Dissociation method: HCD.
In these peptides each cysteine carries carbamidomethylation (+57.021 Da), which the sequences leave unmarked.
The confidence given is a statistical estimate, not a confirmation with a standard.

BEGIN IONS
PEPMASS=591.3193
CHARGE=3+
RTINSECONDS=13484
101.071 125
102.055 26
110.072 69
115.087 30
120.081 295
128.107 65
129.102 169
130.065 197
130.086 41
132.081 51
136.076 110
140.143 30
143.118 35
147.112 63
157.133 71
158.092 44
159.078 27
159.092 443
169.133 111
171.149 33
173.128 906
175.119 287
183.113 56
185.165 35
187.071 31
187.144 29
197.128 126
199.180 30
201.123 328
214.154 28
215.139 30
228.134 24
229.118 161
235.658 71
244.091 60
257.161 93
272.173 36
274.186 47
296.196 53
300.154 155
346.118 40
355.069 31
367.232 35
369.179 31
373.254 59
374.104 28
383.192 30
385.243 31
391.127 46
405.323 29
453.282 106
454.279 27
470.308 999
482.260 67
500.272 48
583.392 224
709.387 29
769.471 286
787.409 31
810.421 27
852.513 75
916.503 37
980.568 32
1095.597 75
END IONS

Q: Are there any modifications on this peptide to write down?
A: The answer is yes: oxidation on M9.

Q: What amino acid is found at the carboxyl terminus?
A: Arginine, written R.

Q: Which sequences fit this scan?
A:
- TVLDAIDQM[+15.9949]WLPVVR, firm, 99%

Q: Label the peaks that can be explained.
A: {"175.119": "y1 +R", "274.186": "y2 +V", "373.254": "y3 +V", "470.308": "y4 +P", "235.658": "y4²⁺", "583.392": "y5 +L", "769.471": "y6 +W", "385.243": "y6²⁺", "916.503": "y7 +M[+15.9949]", "201.123": "b2 +TV", "500.272": "b5 +LDA", "158.092": "y1-NH3", "257.161": "y2-NH3", "453.282": "y4-NH3", "852.513": "y7-CH4SO", "980.568": "y8-CH4SO", "1095.597": "y9-CH4SO", "183.113": "b2-H2O", "296.196": "b3-H2O", "482.260": "b5-H2O", "173.128": "a2", "159.078": "int(DA-CO)", "169.133": "int(PV-CO)", "187.071": "int(DA)", "197.128": "int(PV)", "229.118": "int(LD)", "244.091": "int(DQ)", "300.154": "int(LDA)", "391.127": "int(DQM[+15.9949])", "101.071": "imm Q", "159.092": "imm W"}